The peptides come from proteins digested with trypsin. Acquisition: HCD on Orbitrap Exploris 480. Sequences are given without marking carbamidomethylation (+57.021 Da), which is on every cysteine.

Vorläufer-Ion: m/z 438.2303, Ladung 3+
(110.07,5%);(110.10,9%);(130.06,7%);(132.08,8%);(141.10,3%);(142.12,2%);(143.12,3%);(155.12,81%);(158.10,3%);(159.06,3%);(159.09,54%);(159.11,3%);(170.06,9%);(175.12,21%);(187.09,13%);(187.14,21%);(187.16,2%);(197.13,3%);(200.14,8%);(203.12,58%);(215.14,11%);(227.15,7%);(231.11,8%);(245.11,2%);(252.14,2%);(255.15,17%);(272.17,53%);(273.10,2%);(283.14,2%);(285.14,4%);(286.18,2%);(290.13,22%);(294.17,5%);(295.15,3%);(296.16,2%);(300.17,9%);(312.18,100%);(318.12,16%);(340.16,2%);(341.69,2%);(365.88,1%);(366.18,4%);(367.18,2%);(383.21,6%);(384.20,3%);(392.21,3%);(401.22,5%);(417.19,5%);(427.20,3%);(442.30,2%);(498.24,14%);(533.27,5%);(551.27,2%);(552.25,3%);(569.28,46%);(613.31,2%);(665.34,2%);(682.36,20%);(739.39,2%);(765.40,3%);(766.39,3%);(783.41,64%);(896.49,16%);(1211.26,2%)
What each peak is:
175.12: y1 +R
312.18: y2 +H
427.20: y3 +D
498.24: y4 +A
569.28: y5 +A
285.14: y5^2
682.36: y6 +I
341.69: y6^2
783.41: y7 +T
392.21: y7^2
896.49: y8 +I
231.11: b2 +VM
417.19: b3 +W
294.17: y2-H2O
295.15: y2-NH3
551.27: y5-H2O
552.25: y5-NH3
665.34: y6-NH3
765.40: y7-H2O
766.39: y7-NH3
383.21: y7-H2O^2
533.27: y9-NH3^2
613.31: b5-H2O
203.12: a2
187.14: int. IT-CO
197.13: int. IT-H2O
215.14: int. IT
272.17: int. WI-CO
286.18: int. TIA
290.13: int. MW-CO
300.17: int. WI
318.12: int. MW
401.22: int. WIT
110.07: immonium H
159.09: immonium W
First choice: VMWITIAADHR
Confidence in the match: almost certain
Elemental formula: C59H93N17O15S; Precursor mass error: -5.1 ppm; Share of listed intensity explained: 74%; Bonds covered: 9 of 10; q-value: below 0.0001; Precursor neutral mass: 1311.669 Da